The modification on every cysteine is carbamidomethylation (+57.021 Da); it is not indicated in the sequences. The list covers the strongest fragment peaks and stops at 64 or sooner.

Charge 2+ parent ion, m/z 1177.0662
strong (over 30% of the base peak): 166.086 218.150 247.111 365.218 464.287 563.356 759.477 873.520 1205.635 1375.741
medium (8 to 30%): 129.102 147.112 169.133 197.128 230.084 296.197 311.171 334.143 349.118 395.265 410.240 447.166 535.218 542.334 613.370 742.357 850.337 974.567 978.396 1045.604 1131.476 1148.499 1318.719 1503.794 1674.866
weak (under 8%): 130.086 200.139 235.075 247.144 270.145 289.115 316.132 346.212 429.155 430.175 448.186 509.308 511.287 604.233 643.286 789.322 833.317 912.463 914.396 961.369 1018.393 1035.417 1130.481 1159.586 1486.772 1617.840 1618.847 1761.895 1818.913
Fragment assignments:
147.112,y1
218.150,y2
365.218,y3
464.287,y4
563.356,y5
759.477,y7
873.520,y8
974.567,y9
1045.604,y10
1205.635,y11
1318.719,y12
1375.741,y13
1503.794,y14
1617.840,y15
1674.866,y16
1761.895,y17
1818.913,y18
247.111,b2
334.143,b3
448.186,b4
535.218,b5
850.337,b9
978.396,b10
1035.417,b11
1148.499,b12
129.102,y1-H2O
130.086,y1-NH3
200.139,y2-H2O
1486.772,y14-NH3
270.145,b3-CH4SO
316.132,b3-H2O
430.175,b4-H2O
833.317,b9-NH3
914.396,b10-CH4SO
961.369,b10-NH3
1018.393,b11-NH3
1130.481,b12-H2O
1131.476,b12-NH3
169.133,internal-PV-CO
197.128,internal-PV
235.075,internal-M[Oxidation]S
247.144,internal-VF
289.115,internal-SNS
296.197,internal-PVV
311.171,internal-NPV
346.212,internal-VVF
349.118,internal-M[Oxidation]SN
395.265,internal-PVVV
410.240,internal-NPVV
447.166,internal-CATN
542.334,internal-PVVVF
613.370,internal-PVVVFA
1618.847,y15 iso1
Assignment: VM[Oxidation]SNSGSGNQGICATNPVVVFAK, near certain
Modifications: oxidation on M2
Theoretical neutral mass: 2352.1202 Da
Bonds covered: 20 of 22
Measured neutral mass: 2352.118 Da
Residues whose order the peaks leave open: V1-M2, P17-V18

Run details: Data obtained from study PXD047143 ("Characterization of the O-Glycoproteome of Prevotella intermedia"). Sample species: Prevotella intermedia ATCC 25611 = DSM 20706. Sample details: strain: ATCC 25611. Cleaved with trypsin. The instrument was Orbitrap Fusion Lumos.